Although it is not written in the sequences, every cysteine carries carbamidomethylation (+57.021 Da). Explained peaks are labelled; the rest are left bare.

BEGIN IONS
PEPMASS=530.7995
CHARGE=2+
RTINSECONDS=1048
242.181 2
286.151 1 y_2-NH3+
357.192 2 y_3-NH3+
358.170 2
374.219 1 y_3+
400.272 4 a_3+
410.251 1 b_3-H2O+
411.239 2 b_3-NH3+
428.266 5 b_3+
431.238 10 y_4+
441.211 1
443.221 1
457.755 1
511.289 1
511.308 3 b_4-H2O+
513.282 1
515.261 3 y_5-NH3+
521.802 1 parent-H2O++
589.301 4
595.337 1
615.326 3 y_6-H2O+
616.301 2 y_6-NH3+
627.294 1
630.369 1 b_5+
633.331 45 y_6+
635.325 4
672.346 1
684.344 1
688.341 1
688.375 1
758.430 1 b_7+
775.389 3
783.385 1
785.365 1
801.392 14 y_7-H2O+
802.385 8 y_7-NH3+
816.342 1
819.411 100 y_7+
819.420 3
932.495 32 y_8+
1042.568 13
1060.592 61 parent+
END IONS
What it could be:
  KIWTTGAQR (99%)
PTMs: none | Formula: C47H77N15O13 | Theoretical neutral mass: 1059.5825 Da | Error: +1.8 ppm | Bond coverage: 6 of 8 | From protein: Acyl-CoA dehydrogenase (CCNA_02413, A0A0H3CC12) | Position in protein: 156-164 | Observed mass: 1059.584 Da

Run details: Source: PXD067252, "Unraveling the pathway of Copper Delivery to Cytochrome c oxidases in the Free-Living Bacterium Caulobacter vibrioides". Material from Caulobacter vibrioides NA1000 was analysed. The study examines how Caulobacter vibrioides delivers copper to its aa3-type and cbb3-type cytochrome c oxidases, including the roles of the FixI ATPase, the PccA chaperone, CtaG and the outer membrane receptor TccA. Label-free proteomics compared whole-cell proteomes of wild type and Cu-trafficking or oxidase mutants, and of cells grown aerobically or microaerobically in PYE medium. Recorded for this sample: strain: NA1000; material: whole cells. The peptides come from proteins digested with trypsin. Acquisition instrument: timsTOF Pro.